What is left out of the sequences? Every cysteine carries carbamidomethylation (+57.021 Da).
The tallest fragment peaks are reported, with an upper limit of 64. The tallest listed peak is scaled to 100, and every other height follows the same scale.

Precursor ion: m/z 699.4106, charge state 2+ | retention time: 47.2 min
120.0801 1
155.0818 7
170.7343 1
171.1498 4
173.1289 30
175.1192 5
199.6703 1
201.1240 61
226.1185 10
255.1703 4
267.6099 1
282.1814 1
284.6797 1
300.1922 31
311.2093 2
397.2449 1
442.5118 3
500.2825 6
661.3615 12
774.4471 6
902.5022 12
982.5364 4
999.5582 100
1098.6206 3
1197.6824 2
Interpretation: TVVVPGAIGNTTIR
Assignment confidence: 0.99
Could also be: none
Modified residues: none; Elemental formula: C61H108N18O19; Calculated monoisotopic mass: 1396.8038 Da; Precursor mass error: +2.0 ppm; Bond coverage: 7 of 13; Order taken from the database: T1-V2, G6-A7, G9-I13
Annotated peaks:
PG internal 155.0818
a2 173.1289
y1 175.1192
b2 201.1240
PGA internal 226.1185
b3-H2O 282.1814
b3 300.1922
y10 2+ 500.2825
y6 661.3615
y7 774.4471
y9 902.5022
y10-NH3 982.5364
y10 999.5582
y11 1098.6206
y12 1197.6824

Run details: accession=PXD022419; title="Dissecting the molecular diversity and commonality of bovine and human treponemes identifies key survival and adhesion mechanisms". Recorded for this sample: material: cell pellet. Digestion enzyme: trypsin. Which instrument? Q Exactive.